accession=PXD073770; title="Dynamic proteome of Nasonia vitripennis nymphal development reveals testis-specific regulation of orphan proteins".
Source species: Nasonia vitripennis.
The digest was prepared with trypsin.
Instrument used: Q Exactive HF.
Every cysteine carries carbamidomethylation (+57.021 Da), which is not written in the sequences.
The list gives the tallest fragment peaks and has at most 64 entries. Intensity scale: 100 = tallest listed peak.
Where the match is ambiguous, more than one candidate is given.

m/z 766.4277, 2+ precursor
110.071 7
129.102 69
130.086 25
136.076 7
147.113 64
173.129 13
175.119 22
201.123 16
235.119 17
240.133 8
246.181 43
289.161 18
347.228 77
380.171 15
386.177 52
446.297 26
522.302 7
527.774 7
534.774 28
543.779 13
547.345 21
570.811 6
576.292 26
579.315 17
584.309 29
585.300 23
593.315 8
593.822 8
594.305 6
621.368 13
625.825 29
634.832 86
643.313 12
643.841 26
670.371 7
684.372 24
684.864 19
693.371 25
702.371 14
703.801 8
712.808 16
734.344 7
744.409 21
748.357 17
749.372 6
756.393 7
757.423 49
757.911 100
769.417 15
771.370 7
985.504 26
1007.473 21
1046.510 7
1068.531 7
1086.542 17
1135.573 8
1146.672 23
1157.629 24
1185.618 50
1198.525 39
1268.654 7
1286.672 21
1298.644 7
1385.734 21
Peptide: RNDKEQTLTVTVK, probability 0.99
Modified residues: none | Elemental formula: C64H114N20O23 | Calculated mass: 1530.8366 Da | Error: +2.8 ppm | Bond coverage: 8 of 12 | Taxon: Nasonia vitripennis
Annotated peaks:
110.071 7 ?
129.102 69 y1-18
130.086 25 y1-17
136.076 7 ?
147.113 64 y1
173.129 13 int. TV-28
175.119 22 ?
201.123 16 int. TV
235.119 17 ?
240.133 8 ?
246.181 43 y2
289.161 18 ?
347.228 77 y3
380.171 15 ?
386.177 52 b3
446.297 26 y4
522.302 7 ?
527.774 7 ?
534.774 28 b9-18^2
543.779 13 b9^2
547.345 21 y5
570.811 6 ?
576.292 26 ?
579.315 17 ?
584.309 29 b10-18^2
585.300 23 ?
593.315 8 b10^2
593.822 8 b10^2 M+1
594.305 6 ?
621.368 13 ?
625.825 29 ?
634.832 86 b11-18^2
643.313 12 b5
643.841 26 b11^2
670.371 7 ?
684.372 24 b12-18^2
684.864 19 b12-17^2
693.371 25 b12^2
702.371 14 ?
703.801 8 ?
712.808 16 ?
734.344 7 ?
744.409 21 ?
748.357 17 ?
749.372 6 ?
756.393 7 ?
757.423 49 precursor-18^2
757.911 100 precursor-17^2
769.417 15 ?
771.370 7 b6
985.504 26 b8
1007.473 21 ?
1046.510 7 ?
1068.531 7 b9-18
1086.542 17 b9
1135.573 8 ?
1146.672 23 y10
1157.629 24 a10
1185.618 50 b10
1198.525 39 ?
1268.654 7 b11-18
1286.672 21 b11
1298.644 7 ?
1385.734 21 b12